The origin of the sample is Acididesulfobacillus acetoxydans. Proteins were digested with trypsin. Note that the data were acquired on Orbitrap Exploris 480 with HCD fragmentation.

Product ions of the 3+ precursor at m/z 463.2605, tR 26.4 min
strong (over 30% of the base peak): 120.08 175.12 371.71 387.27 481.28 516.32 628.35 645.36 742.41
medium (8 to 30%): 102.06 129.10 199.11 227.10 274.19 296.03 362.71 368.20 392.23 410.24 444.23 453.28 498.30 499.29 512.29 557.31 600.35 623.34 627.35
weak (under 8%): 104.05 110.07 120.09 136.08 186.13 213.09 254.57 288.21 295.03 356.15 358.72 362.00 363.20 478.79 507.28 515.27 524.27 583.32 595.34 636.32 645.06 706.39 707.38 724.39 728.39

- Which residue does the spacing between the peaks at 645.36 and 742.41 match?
  The residue mass of proline (P) is 97.05, which matches the gap of 97.05.

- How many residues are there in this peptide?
  The peptide has 12 residues.

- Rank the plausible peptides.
  EGKLAFPEELVR (firm, 99%)

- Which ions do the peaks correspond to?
  a1 = 102.06; imm F = 120.08; y1 = 175.12; internal GK = 186.13; internal PE-CO = 199.11; internal PE = 227.10; y2 = 274.19; internal PEE = 356.15; y6-H2O²⁺ = 362.71; b7-H2O²⁺ = 363.20; y6²⁺ = 371.71; y3 = 387.27; b4-H2O = 410.24; b5-H2O = 481.28; b5 = 499.29; y4 = 516.32; y5-H2O = 627.35; b6-H2O = 628.35; y5 = 645.36; y6 = 742.41

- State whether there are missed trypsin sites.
  1: after K3.